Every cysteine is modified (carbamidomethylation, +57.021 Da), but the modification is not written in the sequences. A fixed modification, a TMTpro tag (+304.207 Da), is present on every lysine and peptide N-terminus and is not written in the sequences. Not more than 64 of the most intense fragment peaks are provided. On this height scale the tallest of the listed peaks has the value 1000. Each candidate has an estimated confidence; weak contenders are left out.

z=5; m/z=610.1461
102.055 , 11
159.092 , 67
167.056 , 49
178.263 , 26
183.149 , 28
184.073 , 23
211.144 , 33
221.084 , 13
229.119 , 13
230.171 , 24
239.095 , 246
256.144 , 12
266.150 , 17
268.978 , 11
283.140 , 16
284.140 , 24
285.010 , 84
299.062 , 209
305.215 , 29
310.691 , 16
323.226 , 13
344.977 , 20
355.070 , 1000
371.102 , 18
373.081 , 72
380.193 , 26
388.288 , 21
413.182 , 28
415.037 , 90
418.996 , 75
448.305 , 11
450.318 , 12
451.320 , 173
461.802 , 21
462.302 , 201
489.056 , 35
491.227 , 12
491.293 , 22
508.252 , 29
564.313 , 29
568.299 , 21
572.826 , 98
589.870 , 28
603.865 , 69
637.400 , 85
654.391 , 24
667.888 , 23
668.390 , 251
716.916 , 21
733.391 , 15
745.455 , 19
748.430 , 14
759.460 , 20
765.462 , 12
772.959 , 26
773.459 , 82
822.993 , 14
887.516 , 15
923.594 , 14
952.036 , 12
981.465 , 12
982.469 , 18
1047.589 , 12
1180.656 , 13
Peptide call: WKPWEPLVEEPPANQWK
Chance of being right: 99%
Runners-up: none
Chemical formula: C127[13C]21H219N27[15N]6O35
Calculated monoisotopic mass: 3045.6898 Da
Precursor mass error: +1.4 ppm
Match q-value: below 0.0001
From protein: NADH dehydrogenase [ubiquinone] 1 alpha subcomplex subunit 5 (Ndufa5, Q9CPP6)
Position in protein: 97-113
Taxon: Mus musculus
Neutral mass: 3045.694 Da
Stretches of unproven order: P3-W4, P12-N14
Fragment assignments:
102.055 → imm E
159.092 → imm W
266.150 → internal PPA
283.140 → internal PAN
305.215 → whole tag
310.691 → y2-NH3++
380.193 → internal PPAN
413.182 → internal PWE
451.320 → y1
462.302 → b2++
491.293 → b1
508.252 → internal PPANQ
564.313 → y7-NH3++
568.299 → internal PLVEE
572.826 → y7++
603.865 → b4++
637.400 → y2
668.390 → b5++
716.916 → b6++
748.430 → y3-NH3
765.462 → y3
773.459 → b7++
822.993 → b8++
887.516 → b9++
923.594 → b2
952.036 → b10++
1047.589 → y6

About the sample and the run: The sample was prepared from Mus musculus. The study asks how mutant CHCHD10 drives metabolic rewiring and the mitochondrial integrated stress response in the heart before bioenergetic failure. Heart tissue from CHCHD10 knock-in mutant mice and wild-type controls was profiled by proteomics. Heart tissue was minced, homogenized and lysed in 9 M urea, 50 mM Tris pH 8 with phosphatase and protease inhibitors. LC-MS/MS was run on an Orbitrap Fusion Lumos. Sample conditions: material: heart. Digestion protease: trypsin. Precursors were fragmented using HCD; instrument: Orbitrap Fusion Lumos.